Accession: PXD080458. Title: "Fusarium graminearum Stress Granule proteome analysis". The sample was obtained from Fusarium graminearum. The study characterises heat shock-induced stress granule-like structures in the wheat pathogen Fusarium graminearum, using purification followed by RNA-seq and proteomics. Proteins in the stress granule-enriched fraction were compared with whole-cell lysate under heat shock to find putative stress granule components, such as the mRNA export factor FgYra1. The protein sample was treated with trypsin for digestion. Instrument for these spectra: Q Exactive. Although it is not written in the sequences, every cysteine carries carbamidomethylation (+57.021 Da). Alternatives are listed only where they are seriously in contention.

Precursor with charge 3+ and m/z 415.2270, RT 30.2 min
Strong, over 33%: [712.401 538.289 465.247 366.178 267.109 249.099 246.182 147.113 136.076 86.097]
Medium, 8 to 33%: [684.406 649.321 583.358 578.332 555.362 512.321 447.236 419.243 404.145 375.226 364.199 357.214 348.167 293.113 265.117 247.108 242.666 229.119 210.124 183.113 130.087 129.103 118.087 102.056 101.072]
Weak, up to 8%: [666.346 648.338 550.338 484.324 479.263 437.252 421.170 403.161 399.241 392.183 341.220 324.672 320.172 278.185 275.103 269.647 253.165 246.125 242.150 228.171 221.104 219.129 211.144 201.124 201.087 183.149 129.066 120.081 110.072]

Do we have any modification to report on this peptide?
No, nothing to report.

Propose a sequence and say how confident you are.
EHVVLQYEVK
Confidence: 99%
Could also be: none

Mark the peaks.
- 147.113: y1
- 246.182: y2
- 375.226: y3
- 538.289: y4
- 269.647: y4 2+
- 666.346: y5
- 267.109: b2
- 366.178: b3
- 465.247: b4
- 578.332: b5
- 129.103: y1-H2O
- 130.087: y1-NH3
- 228.171: y2-H2O
- 357.214: y3-H2O
- 648.338: y5-H2O
- 649.321: y5-NH3
- 324.672: y5-H2O 2+
- 249.099: b2-H2O
- 348.167: b3-H2O
- 447.236: b4-H2O
- 102.056: a1
- 437.252: a4
- 550.338: a5
- 201.124: int. EV-CO
- 229.119: int. EV
- 242.150: int. LQ
- 265.117: int. YE-CO
- 275.103: int. YE-H2O
- 293.113: int. YE
- 341.220: int. VLQ
- 392.183: int. YEV
- 403.161: int. QYE-H2O
- 421.170: int. QYE
- 86.097: Imm-L/I
- 101.072: Imm-Q
- 110.072: Imm-H
- 136.076: Imm-Y

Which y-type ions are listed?
y1, y2, y3, y4 and y5.

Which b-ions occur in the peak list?
b2, b3, b4 and b5.

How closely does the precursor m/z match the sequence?
The error is -1.3 ppm, given a calculated m/z of 415.2276.

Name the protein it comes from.
Coatomer subunit gamma (FUG_LOCUS251764, A0A2H3GTB5, Gibberella zeae), residues 695 to 704.